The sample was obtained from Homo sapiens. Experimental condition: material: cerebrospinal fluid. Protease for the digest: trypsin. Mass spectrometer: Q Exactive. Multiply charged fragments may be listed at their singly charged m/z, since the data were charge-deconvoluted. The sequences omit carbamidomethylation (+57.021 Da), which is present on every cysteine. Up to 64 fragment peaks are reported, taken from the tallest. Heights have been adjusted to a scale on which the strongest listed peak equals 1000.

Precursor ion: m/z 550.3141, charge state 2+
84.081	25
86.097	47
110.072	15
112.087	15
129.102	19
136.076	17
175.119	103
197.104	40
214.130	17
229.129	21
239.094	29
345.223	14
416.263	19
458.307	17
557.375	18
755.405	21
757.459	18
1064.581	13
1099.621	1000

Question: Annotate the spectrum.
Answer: y1 (175.12), y3 (345.22), y4 (458.31), y5 (557.38), y7 (757.46), b2 (214.13), b7 (755.41), y2-17 (229.13), b2-17 (197.10), p (1099.62), imm. L/I (86.10), imm. R-17 (112.09)

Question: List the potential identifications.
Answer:
1) GREAEVLVAR (99%)

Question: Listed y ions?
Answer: y1, y3, y4, y5 and y7.